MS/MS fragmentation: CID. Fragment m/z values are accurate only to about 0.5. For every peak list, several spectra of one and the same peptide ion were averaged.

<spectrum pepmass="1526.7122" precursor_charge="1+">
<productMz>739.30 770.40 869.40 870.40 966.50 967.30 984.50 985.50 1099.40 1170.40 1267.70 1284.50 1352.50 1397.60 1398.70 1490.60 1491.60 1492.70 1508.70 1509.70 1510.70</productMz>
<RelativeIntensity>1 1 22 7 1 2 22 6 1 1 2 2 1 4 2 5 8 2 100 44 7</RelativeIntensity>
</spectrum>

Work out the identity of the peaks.
869.40 [y7], 870.40 [y7 isotope], 984.50 [y8], 985.50 [y8 isotope], 1284.50 [y11], 1397.60 [y12], 1398.70 [y12 isotope], 1508.70 [p-18]

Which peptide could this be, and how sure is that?
- ELNADDVVFSFDR (confident)

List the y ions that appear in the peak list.
y7, y8, y11 and y12.

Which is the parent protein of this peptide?
Dipeptide-binding protein (dppA, P23847), residues 112 to 124.